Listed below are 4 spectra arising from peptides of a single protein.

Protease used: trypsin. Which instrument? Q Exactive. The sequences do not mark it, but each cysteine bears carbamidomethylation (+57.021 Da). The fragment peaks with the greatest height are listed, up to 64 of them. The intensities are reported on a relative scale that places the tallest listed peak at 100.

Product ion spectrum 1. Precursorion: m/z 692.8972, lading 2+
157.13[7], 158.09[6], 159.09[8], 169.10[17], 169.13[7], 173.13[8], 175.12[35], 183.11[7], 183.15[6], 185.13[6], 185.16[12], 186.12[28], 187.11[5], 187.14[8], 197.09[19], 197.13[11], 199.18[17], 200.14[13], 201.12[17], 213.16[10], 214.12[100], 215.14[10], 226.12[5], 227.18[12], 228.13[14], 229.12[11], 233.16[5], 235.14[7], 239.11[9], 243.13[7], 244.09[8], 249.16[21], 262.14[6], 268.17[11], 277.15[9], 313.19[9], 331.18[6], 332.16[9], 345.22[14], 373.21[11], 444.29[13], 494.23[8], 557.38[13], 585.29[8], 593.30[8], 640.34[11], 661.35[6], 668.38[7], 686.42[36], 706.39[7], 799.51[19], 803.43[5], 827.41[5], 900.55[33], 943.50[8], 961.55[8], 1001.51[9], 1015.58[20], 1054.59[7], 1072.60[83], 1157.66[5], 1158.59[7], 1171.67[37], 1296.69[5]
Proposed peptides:
  VNVGDTIEIVGLR (confidence 99%)
Fragment annotation: 158.09 (y(1)-NH3); 175.12 (y(1)); 185.16 (int. IV-CO); 186.12 (a(2)); 187.14 (int. TI-CO); 197.09 (b(2)-NH3); 197.13 (int. TI-H2O); 213.16 (int. IV); 214.12 (b(2)); 215.14 (int. TI); 243.13 (int. IE); 313.19 (b(3)); 345.22 (y(3)); 444.29 (y(4)); 557.38 (y(5)); 686.42 (y(6)); 799.51 (y(7)); 900.55 (y(8)); 1015.58 (y(9)); 1054.59 (y(10)-H2O); 1072.60 (y(10)); 1171.67 (y(11))

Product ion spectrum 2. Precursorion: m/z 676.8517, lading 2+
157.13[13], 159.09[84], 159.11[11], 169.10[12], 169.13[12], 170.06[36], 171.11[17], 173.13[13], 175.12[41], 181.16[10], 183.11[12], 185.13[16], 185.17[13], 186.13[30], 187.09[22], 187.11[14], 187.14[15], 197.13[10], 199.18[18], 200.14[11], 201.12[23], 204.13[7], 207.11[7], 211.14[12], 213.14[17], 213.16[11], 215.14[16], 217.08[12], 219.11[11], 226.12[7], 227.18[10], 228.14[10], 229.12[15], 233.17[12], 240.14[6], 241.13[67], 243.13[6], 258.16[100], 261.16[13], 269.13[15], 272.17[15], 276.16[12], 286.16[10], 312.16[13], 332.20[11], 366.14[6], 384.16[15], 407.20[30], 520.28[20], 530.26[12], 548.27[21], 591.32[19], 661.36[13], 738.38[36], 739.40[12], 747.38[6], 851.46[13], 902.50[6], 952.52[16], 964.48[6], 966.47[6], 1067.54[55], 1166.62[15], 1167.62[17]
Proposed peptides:
  WVDTIFALMEK (confidence 99%)
Fragment annotation: 159.09 (W immonium); 258.16 (a(2)); 276.16 (y(2)); 286.16 (b(2)); 332.20 (int. IFA); 407.20 (y(3)); 520.28 (y(4)); 591.32 (y(5)); 738.38 (y(6)); 851.46 (y(7)); 952.52 (y(8)); 1067.54 (y(9)); 1166.62 (y(10)); 1167.62 (y(10) isotope)

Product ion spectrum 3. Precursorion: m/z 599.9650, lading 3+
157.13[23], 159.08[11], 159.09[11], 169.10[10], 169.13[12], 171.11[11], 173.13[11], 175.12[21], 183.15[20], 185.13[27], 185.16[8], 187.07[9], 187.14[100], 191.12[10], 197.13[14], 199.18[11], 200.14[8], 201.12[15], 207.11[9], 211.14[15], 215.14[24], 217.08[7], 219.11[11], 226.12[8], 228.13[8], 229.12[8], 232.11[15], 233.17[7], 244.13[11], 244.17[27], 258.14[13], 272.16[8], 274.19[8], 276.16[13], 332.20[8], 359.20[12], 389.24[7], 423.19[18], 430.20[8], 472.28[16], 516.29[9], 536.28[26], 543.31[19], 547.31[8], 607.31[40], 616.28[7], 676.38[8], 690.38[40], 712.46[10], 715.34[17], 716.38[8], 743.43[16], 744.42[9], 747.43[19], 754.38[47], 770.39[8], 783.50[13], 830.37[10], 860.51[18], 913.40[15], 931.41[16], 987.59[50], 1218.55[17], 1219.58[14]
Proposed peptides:
  GEDKWVDTIFALM[Oxidation]EK (confidence 99%)
Fragment annotation: 159.08 (a(2)); 159.09 (W immonium); 187.07 (b(2)); 258.14 (y(2)-H2O); 276.16 (y(2)); 332.20 (int. IFA); 423.19 (y(3)); 430.20 (b(4)); 472.28 (y(4)-CH4SO); 536.28 (y(4)); 543.31 (y(5)-CH4SO); 607.31 (y(5)); 616.28 (b(5)); 690.38 (y(6)-CH4SO); 715.34 (b(6)); 754.38 (y(6)); 830.37 (b(7)); 913.40 (b(8)-H2O); 931.41 (b(8))

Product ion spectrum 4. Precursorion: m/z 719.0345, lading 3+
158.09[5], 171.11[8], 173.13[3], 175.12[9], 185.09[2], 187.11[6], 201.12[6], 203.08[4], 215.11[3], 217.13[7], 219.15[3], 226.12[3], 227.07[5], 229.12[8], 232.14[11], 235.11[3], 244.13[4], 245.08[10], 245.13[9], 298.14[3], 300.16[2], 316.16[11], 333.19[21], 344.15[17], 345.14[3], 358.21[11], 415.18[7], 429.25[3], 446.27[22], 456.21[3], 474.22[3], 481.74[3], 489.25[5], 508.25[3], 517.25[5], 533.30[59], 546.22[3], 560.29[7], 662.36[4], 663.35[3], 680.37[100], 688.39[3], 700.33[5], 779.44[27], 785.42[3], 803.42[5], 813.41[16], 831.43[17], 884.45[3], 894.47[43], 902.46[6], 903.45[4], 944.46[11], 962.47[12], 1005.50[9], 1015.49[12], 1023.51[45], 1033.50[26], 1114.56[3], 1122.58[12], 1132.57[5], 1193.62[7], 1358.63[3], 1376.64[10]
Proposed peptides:
  ETDKPFLMAVEDVFSITGR (confidence 98%)
Fragment annotation: 158.09 (y(1)-NH3); 171.11 (int. AV); 173.13 (int. SI-CO); 175.12 (y(1)); 201.12 (int. SI); 203.08 (int. MA); 215.11 (y(2)-NH3); 217.13 (int. PF-CO); 227.07 (int. ED-H2O); 229.12 (int. VE); 232.14 (y(2)); 235.11 (int. FS); 244.13 (int. DK); 245.08 (int. ED); 245.13 (int. PF); 300.16 (int. AVE); 316.16 (y(3)-NH3); 333.19 (y(3)); 344.15 (int. VED); 358.21 (int. PFL); 415.18 (int. AVED); 429.25 (y(4)-NH3); 446.27 (y(4)); 456.21 (b(4)-H2O); 474.22 (b(4)); 481.74 (b(8)++); 489.25 (int. PFLM); 508.25 (b(9)-H2O++); 517.25 (b(9)++); 533.30 (y(5)); 662.36 (y(6)-H2O); 680.37 (y(6)); 700.33 (b(6)-H2O); 779.44 (y(7)); 813.41 (b(7)-H2O); 831.43 (b(7)); 894.47 (y(8)); 944.46 (b(8)-H2O); 962.47 (b(8)); 1005.50 (y(9)-H2O); 1015.49 (b(9)-H2O); 1023.51 (y(9)); 1033.50 (b(9)); 1114.56 (b(10)-H2O); 1122.58 (y(10)); 1132.57 (b(10)); 1193.62 (y(11)); 1358.63 (b(12)-H2O); 1376.64 (b(12))

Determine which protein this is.
Elongation factor Tu, apicoplast (tufA, D2WLI9).

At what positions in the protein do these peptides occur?
GEDKWVDTIFALMEK (100-114), WVDTIFALMEK (104-114), ETDKPFLMAVEDVFSITGR (125-143), VNVGDTIEIVGLR (156-168).

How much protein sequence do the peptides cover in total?
Together they cover 47 out of 280 residues (17%).